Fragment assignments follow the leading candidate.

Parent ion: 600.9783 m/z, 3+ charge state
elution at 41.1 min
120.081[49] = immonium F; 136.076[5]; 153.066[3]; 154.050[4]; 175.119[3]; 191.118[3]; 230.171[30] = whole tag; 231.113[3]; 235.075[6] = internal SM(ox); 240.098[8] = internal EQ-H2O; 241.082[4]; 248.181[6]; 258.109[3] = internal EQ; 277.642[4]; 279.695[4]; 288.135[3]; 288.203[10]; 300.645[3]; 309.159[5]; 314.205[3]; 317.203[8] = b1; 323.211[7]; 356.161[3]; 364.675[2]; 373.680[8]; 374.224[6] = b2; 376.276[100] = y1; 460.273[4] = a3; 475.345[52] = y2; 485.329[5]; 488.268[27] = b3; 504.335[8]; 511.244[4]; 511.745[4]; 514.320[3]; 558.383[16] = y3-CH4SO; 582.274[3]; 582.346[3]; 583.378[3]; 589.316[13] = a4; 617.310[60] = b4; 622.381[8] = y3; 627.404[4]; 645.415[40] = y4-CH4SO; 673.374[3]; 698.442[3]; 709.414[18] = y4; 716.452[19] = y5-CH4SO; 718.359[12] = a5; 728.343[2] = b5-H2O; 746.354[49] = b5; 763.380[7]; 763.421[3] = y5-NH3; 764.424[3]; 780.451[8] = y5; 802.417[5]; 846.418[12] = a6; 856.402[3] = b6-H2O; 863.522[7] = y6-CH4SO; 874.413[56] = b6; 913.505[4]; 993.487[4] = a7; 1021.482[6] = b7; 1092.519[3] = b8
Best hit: (tmt)-SGNEEQFASM(ox)VK(tmt) (99%)
Chemical formula: C71[13C]8H127N17[15N]2O26S
Monoisotopic mass: 1799.9129 Da
Precursor mass error: +0.1 ppm
Cleavages seen: 11 of 11
Precursor neutral mass: 1799.913 Da

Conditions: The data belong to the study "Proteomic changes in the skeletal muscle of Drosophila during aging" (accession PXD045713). Derived from Drosophila melanogaster. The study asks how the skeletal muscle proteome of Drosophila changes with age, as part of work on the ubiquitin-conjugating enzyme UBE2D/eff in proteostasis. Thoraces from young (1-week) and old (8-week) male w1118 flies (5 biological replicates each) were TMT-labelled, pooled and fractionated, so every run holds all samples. Experimental condition: run type: fraction series; strain: w1118; material: thorax (skeletal muscle), male; mixed conditions: age 1 week and 8 weeks; fraction: 13. The digestion used trypsin. Spectra were recorded on Orbitrap Fusion using HCD fragmentation.